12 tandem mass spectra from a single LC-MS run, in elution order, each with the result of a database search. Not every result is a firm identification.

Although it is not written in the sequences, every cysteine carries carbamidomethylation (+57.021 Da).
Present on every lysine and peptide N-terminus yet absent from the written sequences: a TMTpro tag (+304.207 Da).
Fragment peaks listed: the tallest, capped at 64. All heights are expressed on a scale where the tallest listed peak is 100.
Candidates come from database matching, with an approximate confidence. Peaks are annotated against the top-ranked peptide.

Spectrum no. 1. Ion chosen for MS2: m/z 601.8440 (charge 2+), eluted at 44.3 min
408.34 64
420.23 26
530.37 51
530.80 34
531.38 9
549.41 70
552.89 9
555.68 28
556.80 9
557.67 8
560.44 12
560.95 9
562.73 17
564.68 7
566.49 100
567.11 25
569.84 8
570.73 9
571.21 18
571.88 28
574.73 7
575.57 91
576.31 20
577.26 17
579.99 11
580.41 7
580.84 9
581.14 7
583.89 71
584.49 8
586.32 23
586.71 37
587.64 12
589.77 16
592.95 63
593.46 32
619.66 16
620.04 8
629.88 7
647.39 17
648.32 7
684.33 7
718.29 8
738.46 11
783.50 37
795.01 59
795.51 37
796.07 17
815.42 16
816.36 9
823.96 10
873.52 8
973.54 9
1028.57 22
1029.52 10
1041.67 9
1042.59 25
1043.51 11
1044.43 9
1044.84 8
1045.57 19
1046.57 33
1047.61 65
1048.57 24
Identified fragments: parent-H2O²⁺ (592.95) | y7 (783.50) | b1 (420.23) | b7 (1028.57) | y5 (571.21) | b7 M+1 (1029.52) | b6-H2O (873.52) | y6 (684.33)
Peptide matches:
1. DVLASTHR (fairly high, 90%)

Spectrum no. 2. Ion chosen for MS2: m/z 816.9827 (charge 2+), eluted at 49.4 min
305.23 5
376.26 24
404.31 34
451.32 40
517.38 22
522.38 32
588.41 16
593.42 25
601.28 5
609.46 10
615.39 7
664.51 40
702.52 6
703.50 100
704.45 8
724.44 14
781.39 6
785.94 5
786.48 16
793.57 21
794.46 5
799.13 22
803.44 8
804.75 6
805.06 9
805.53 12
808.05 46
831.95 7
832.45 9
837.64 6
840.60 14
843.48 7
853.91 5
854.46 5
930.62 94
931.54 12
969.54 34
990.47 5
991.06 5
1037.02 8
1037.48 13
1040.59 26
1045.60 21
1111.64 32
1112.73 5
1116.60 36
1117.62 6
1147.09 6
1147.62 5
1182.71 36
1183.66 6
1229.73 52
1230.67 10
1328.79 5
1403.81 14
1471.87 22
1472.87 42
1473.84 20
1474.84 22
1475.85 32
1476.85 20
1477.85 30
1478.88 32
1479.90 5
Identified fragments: b4 (703.50) | y6 (930.62) | y9 (1229.73) | parent-H2O²⁺ (808.05) | y4 (664.51) | y1 (451.32) | b9 (1182.71) | y8 (1116.60) | b1 (404.31) | b6 (969.54) | b8 (1111.64) | y2 (522.38) | b7 (1040.59) | y3 (593.42) | a1 (376.26) | b2 (517.38) | y7 (1045.60) | y5 (793.57) | b3 (588.41) | b5 (840.60) | y6 M+1 (931.54) | y9 M+1 (1230.67) | b4 M+1 (704.45) | y9²⁺ (615.39) | b9 M+1 (1183.66) | y8 M+1 (1117.62) | y5 M+1 (794.46) | b8 M+1 (1112.73)
Peptide matches:
1. VIADHEAAAK (high, 99%)

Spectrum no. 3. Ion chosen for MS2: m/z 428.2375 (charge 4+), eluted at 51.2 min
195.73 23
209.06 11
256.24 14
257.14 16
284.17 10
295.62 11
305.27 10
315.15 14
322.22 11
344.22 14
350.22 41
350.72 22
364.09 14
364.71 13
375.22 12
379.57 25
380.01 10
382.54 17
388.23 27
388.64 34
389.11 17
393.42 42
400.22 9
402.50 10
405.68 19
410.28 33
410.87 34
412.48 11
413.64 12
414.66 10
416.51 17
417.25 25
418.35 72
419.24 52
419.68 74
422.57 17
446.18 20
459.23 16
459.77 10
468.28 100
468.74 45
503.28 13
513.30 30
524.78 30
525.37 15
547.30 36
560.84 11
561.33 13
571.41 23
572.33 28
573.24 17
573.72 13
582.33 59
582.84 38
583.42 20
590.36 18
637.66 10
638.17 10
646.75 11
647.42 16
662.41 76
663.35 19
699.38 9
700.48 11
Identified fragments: y9²⁺ (468.28) | b3 (662.41) | b1 (418.35) | y11²⁺ (582.33) | y10³⁺ (350.22) | b2 (547.30) | y11³⁺ (388.64) | y10²⁺ (524.78) | y4 (446.18) | b3 M+1 (663.35) | y6 (590.36) | y5 (503.28) | y3 (375.22) | y12²⁺ (646.75) | b7²⁺ (560.84) | y6²⁺ (295.62)
Peptide matches:
1. IEDLAHHSGATVR (high, 99%)

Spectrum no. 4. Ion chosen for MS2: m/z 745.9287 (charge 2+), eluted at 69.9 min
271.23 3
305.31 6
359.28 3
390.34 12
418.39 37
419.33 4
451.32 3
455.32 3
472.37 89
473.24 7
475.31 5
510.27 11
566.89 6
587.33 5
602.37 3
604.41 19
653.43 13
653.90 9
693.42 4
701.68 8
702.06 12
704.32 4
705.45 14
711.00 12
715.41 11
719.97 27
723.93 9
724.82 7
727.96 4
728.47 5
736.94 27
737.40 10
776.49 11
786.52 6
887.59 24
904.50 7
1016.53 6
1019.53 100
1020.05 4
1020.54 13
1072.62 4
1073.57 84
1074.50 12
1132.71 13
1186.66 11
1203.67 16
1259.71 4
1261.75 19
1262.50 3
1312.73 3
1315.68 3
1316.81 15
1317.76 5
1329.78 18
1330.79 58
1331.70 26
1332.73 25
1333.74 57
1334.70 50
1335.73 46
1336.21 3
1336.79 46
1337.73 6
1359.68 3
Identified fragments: b7 (1019.53) | y4 (472.37) | y10 (1073.57) | b1 (418.39) | parent-H2O²⁺ (736.94) | y8 (887.59) | b3 (604.41) | b9 (1203.67) | b10 (1316.81) | b4 (705.45) | b8 (1132.71) | y10 M+1 (1074.50) | a1 (390.34) | b5 (776.49) | b9-NH3 (1186.66) | y6 (715.41) | y4 M+1 (473.24) | b6 (904.50) | y7 (786.52) | y9 (1016.53) | b10 M+1 (1317.76) | b2 (475.31) | b1 M+1 (419.33) | y2-NH3 (271.23) | y4-NH3 (455.32) | y3 (359.28)
Peptide matches:
1. LGETAQDLALR (high, 99%)

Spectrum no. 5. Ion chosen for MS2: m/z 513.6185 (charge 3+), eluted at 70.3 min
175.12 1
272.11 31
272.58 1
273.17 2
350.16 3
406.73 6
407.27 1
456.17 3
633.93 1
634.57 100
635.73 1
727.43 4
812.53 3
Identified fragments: b9²⁺ (634.57) | y2 (272.11) | b5²⁺ (406.73) | y6 (727.43) | b5 (812.53) | y1 (175.12)
Peptide matches:
1. LGSHLPWGDPR (fairly high, 90%)

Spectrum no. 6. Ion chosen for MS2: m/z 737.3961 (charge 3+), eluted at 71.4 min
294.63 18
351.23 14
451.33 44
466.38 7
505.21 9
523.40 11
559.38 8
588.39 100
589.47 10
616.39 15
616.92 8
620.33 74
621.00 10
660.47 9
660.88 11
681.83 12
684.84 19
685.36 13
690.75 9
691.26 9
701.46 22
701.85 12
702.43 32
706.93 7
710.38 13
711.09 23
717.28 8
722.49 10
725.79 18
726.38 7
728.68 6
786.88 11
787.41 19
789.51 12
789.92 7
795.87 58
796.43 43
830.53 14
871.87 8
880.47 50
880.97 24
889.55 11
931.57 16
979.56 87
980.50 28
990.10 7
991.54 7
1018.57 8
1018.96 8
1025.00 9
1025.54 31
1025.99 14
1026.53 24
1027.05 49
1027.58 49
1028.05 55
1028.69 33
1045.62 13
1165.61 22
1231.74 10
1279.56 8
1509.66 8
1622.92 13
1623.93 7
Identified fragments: y2 (588.39) | b6 (979.56) | b3 (620.33) | y10²⁺ (795.87) | b5 or b12²⁺ (880.47) | y1 (451.33) | b6 M+1 (980.50) | y3 (701.46) | b7 (1165.61) | y10-NH3²⁺ or y10-H2O²⁺ (787.41) | y2²⁺ (294.63) | y5 (931.57) | y7²⁺ (616.39) | y4 (830.53) | y3²⁺ (351.23) | y6 (1045.62) | b11 (1622.92) | b9-H2O²⁺ (681.83) | y6²⁺ (523.40) | y7 (1231.74) | y2 M+1 (589.47) | b2 (505.21) | b9²⁺ (691.26) | b10 (1509.66) | b4 (717.28) | b8 (1279.56) | y5²⁺ (466.38) | b11 M+1 (1623.93)
Peptide matches:
1. AEDPYVWNTELHK (high, 99%)

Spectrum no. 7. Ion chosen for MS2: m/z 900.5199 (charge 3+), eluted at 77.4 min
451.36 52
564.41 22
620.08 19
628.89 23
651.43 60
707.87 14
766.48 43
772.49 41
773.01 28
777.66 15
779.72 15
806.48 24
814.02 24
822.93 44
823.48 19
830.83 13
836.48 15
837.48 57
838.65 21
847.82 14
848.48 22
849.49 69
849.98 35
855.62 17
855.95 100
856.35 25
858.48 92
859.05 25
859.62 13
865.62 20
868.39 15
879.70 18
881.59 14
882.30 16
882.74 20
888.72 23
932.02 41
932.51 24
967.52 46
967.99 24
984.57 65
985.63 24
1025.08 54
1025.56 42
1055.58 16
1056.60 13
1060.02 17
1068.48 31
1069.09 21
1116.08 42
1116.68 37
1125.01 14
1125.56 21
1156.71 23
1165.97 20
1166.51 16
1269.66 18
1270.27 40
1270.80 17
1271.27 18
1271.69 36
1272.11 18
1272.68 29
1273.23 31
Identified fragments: b11²⁺ (858.48) | b11-H2O²⁺ (849.49) | y6 (984.57) | y3 (651.43) | y5 (837.48) | b14²⁺ (1025.08) | y1 (451.36) | b13²⁺ (967.52) | b10²⁺ (822.93) | y4 (766.48) | b9²⁺ (772.49) | b12²⁺ (932.02) | b15²⁺ (1068.48) | b10-H2O²⁺ (814.02) | y6 M+1 (985.63) | y8 (1156.71) | b6²⁺ (628.89) | y2 (564.41) | y5 M+1 (838.65) | a3 (879.70) | y7 (1055.58) | b8²⁺ (707.87) | y7 M+1 (1056.60)
Peptide matches:
1. KVAVSYGTETAFADSLK (high, 99%)

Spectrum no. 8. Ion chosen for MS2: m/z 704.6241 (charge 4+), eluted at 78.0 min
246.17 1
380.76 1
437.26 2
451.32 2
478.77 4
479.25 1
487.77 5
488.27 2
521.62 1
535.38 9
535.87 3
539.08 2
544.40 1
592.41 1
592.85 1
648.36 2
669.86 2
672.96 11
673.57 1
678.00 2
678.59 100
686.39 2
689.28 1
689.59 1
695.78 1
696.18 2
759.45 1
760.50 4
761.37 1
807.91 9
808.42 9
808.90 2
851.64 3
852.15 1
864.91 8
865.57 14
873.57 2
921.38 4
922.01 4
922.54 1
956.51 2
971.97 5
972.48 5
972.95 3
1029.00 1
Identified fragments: b11²⁺ (678.59) | y15²⁺ (807.91) | y16²⁺ (864.91) | y18²⁺ (971.97) | y17²⁺ (921.38) | b5 (760.50) | b6 (873.57) | b5 M+1 (761.37)
Peptide matches:
1. LGVDALTINPGLDESRPTETADAR (fairly high, 90%)

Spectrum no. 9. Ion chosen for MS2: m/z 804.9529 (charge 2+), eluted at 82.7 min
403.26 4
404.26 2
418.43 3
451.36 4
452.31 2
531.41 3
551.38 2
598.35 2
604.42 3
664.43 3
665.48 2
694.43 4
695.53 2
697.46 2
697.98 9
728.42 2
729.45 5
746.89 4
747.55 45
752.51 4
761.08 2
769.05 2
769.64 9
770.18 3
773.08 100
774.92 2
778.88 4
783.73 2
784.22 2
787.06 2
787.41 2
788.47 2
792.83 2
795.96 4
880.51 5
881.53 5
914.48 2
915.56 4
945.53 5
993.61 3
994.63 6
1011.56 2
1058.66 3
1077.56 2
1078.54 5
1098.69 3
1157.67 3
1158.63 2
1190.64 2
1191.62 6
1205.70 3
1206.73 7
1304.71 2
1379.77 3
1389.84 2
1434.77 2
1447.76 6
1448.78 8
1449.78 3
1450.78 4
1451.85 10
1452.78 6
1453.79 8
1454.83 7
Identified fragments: y3 (729.45) | b5 (880.51) | y5 (945.53) | parent-H2O²⁺ (795.96) | y1 (451.36) | b6-H2O (993.61) | b3 (664.43) | y7 (1157.67) | y6 (1058.66) | y2 (598.35) | b3 M+1 (665.48) | b6 (1011.56)
Peptide matches:
1. M[Oxidation]VISEMFK (fairly high, 90%)

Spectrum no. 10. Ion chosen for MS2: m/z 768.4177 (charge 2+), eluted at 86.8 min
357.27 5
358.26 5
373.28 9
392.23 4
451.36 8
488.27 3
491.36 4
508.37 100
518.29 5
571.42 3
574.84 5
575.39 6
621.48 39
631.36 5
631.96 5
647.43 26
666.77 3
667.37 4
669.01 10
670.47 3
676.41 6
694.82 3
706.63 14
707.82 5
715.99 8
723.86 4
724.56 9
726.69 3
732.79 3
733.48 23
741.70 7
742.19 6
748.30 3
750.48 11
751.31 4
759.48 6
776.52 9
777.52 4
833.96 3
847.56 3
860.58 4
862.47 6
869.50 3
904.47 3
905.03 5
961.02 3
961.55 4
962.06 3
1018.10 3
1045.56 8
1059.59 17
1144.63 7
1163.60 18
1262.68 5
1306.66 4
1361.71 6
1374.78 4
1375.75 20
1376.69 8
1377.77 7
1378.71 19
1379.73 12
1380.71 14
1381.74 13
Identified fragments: b7 (1163.60) | y3 (373.28) | y8 (1045.56) | y9 (1144.63) | b4 (676.41) | b5 (862.47) | b9 (1361.71) | parent-H2O²⁺ (759.48) | b8 (1262.68) | y6 (860.58) | b1 (392.23) | b2 (491.36) | y4 (488.27)
Peptide matches:
1. SVGQWWDVVR (fairly high, 90%)

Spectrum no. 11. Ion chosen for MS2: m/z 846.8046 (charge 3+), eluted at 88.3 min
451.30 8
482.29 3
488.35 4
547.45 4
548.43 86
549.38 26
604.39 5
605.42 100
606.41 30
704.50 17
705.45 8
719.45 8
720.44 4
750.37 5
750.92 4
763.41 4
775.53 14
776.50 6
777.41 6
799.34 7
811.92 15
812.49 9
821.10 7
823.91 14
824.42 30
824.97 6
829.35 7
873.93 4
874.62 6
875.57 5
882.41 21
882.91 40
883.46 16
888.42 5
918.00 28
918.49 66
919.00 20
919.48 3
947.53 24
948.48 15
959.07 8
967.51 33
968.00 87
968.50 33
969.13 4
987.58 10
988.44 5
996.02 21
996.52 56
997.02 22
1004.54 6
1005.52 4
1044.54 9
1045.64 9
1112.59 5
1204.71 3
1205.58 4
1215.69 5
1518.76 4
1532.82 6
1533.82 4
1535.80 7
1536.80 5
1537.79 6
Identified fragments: y3 (605.42) | b16²⁺ (968.00) | y2 (548.43) | b14²⁺ (882.91) | y3 M+1 (606.41) | b15²⁺ (918.00) | y2 M+1 (549.38) | b6 (947.53) | b17²⁺ (996.02) | y4 (704.50) | b6 M+1 (948.48) | y5 (775.53) | b13-H2O²⁺ (823.91) | b18²⁺ (1044.54) | b4 or y11²⁺ (719.45) | y1 (451.30) | y4 M+1 (705.45) | b7 (1004.54) | y5 M+1 (776.50) | y6 (874.62) | b12-H2O²⁺ (750.37) | b7 M+1 (1005.52)
Peptide matches:
1. AEDVEVGPLDSTFVAVGPK (high, 99%)

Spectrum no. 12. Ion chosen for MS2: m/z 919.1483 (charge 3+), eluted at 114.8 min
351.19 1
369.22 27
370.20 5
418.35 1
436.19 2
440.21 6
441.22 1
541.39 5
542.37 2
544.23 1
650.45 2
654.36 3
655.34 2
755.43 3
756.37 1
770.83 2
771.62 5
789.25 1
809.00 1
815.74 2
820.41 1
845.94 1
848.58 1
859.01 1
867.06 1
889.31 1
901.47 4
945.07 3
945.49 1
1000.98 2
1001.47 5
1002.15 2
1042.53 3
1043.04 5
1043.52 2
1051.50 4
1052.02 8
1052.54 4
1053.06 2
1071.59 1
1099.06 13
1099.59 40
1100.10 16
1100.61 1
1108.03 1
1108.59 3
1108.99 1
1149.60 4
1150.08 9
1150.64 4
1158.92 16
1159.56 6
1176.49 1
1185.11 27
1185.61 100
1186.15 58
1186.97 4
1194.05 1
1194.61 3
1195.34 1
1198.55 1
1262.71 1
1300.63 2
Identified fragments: y3 (369.22) | b20-H2O²⁺ (1185.11) | b19²⁺ (1158.92) | b18-H2O²⁺ (1099.06) | y4 (440.21) | y3 M+1 (370.20) | y5 (541.39) | b19-H2O²⁺ (1149.60) | b17²⁺ (1051.50) | y7 (755.43) | y6 (654.36) | b17-H2O²⁺ (1042.53) | y5 M+1 (542.37) | b16²⁺ (1000.98) | y7 M+1 (756.37) | y4 M+1 (441.22)
Peptide matches:
1. FCGFAAEIVSTAAEELTLTAPPR (low, 60%)

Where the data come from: organism=Streptomyces formicae. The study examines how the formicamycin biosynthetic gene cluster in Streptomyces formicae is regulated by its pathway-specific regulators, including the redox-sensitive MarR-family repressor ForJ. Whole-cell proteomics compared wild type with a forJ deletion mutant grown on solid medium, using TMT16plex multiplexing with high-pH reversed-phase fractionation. Conditions of this sample: material: whole-cell biomass; medium: SFM agar; time: 5 days growth. Cleavage enzyme: trypsin. The spectra come from Orbitrap Eclipse, and fragmentation was by CID. The fragment scans are low resolution (about ±0.5 m/z).